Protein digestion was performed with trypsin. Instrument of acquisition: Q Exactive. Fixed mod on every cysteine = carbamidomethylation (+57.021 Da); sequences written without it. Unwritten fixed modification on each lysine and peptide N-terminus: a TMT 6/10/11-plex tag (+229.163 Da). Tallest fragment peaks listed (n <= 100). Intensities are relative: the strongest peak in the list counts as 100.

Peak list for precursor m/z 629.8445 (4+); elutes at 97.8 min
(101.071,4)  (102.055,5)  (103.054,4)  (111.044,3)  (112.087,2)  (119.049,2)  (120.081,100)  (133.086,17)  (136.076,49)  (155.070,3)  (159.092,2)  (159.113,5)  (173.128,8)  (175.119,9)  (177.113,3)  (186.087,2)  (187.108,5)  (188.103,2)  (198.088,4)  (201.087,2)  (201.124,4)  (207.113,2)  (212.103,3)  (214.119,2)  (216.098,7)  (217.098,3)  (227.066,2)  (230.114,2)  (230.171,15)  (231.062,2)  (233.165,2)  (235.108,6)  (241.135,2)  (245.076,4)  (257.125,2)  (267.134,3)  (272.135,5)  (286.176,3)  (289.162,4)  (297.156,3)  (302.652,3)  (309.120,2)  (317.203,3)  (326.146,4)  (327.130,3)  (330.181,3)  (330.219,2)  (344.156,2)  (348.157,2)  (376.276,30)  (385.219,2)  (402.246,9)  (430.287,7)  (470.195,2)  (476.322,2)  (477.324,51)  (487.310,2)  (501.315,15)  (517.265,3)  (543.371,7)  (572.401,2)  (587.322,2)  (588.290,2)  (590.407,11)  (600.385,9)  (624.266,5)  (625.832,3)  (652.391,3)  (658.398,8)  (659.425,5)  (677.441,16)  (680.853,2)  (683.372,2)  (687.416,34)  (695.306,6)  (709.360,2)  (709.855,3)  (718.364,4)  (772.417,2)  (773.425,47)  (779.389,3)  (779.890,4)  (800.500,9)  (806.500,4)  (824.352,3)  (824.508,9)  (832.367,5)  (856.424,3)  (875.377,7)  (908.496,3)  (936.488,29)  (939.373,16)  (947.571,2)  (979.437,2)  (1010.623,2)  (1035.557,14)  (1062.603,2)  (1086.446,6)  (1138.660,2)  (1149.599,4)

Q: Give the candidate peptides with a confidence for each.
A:
* SLLDDYVNTQGASVFSLTK | 99%

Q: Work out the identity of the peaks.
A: 101.07 is immonium Q, 120.08 is immonium F, 136.08 is immonium Y, 159.11 is internal-SV-CO, 173.13 is internal-SL-CO, 186.09 is internal-QG, 187.11 is internal-SV, 188.10 is internal-NT-CO, 198.09 is internal-NT-H2O, 201.12 is internal-SL, 207.11 is internal-FS-CO, 212.10 is internal-TQ-H2O, 214.12 is internal-VN, 216.10 is internal-NT, 217.10 is internal-FS-H2O, 230.11 is internal-TQ, 230.17 is whole tag, 231.06 is internal-DD, 235.11 is internal-FS, 257.13 is internal-QGA, 317.20 is b1, 326.15 is internal-NTQ-H2O, 330.22 is y4-H2O²⁺, 344.16 is internal-NTQ, 376.28 is y1, 430.29 is b2, 477.32 is y2, 543.37 is b3, 572.40 is y3-H2O, 590.41 is y3, 658.40 is b4, 659.43 is y4-H2O, 677.44 is y4, 773.43 is b5, 806.50 is y5-H2O, 824.51 is y5, 908.50 is a6, 936.49 is b6, 1035.56 is b7, 1138.66 is y9, 1149.60 is b8